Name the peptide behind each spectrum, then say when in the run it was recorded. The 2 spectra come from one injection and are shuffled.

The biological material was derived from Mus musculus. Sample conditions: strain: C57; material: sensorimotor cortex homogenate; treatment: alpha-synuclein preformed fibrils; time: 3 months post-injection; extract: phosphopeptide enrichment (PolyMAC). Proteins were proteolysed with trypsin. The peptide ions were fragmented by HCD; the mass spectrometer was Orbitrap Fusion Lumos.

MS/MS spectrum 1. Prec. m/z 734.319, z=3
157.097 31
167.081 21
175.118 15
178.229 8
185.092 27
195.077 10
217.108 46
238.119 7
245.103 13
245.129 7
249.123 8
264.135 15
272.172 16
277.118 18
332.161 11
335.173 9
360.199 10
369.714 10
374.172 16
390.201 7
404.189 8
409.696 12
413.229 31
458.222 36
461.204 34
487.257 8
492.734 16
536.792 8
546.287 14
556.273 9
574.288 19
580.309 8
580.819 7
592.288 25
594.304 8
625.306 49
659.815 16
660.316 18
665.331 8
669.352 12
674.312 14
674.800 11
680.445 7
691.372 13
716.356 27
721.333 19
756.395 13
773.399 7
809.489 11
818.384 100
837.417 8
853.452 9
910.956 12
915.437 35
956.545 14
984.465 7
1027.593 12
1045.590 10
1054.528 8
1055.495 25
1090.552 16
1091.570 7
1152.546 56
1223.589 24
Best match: SPFEIIS[Phospho]PPAS[Phospho]PPEMTGQR
Confidence in the match: 0.99
Annotated peaks: a2 (157.10); b2-H2O (167.08); y1 (175.12); b2 (185.09); internal PF (245.13); internal FE-CO (249.12); internal FE (277.12); b3 (332.16); y3 (360.20); internal PFE (374.17); internal FEI (390.20); y7^2+ (409.70); y8^2+ (458.22); b4 (461.20); internal PFEI (487.26); y9-H3PO4^2+ (492.73); b5-H2O (556.27); b5 (574.29); y5 (592.29); y12-H3PO4^2+ (625.31); y6 (721.33); b7-H3PO4 (756.40); y7 (818.38); b8-H3PO4 (853.45); y8 (915.44); y9-H3PO4 (984.47); y10-H3PO4 (1055.50); y11-H3PO4 (1152.55)
Recorded at 86.1 min

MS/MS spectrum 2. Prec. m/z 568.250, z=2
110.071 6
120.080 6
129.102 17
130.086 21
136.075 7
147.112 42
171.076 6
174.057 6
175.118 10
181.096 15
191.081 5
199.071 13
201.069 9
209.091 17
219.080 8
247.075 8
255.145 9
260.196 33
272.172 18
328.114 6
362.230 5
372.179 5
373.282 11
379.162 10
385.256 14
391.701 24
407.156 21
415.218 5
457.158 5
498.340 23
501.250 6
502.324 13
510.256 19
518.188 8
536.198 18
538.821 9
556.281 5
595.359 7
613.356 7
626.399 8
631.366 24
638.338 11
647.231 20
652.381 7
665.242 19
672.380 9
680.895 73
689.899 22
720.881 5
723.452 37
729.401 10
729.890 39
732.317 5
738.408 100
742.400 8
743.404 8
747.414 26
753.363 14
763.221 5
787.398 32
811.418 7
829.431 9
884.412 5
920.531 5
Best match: [Gln->pyro-Glu]-QPS[Phospho]EEEIIK
Confidence in the match: 0.99
Annotated peaks: y1-H2O (129.10); y1-NH3 (130.09); y1 (147.11); a2 (181.10); b2-H2O (191.08); b2 (209.09); y2 (260.20); internal EEI (372.18); y3 (373.28); b4-H3PO4 (407.16); y7-H3PO4^2+ (415.22); y4 (502.32); b5-H3PO4 (536.20); y5-H2O (613.36); y5 (631.37); b6-H3PO4 (665.24); y6-H2O (742.40); b6 (763.22); y7-H3PO4 (829.43)
Recorded at 47.2 min